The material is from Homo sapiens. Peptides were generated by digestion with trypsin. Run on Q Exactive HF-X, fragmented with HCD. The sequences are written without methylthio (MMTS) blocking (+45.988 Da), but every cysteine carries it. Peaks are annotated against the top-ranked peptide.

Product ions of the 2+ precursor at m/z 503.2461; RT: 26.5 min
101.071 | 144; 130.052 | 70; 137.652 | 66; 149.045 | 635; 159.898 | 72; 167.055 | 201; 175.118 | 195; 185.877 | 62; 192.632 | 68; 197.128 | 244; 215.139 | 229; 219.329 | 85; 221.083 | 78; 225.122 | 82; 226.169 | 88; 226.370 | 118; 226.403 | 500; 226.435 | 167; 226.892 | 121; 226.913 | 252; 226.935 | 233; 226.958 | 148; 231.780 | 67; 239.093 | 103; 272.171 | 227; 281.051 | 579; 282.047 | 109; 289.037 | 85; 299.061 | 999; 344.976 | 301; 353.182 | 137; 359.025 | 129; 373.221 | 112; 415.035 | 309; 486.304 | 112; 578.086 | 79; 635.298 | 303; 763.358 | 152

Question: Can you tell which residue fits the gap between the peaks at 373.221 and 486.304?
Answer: The step is 113.083; leucine or isoleucine (L/I) has residue mass 113.084 and matches it.

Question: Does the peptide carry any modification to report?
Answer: No, none.

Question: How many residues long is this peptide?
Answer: Its length is 8 residues.

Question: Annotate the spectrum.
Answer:
- 175.118: y1
- 272.171: y2
- 373.221: y3
- 486.304: y4
- 635.298: y5
- 763.358: y6
- 225.122: b2-H2O
- 353.182: b3-H2O
- 215.139: a2
- 101.071: immonium Q

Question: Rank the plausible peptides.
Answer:
  ELQCLTPR (0.99)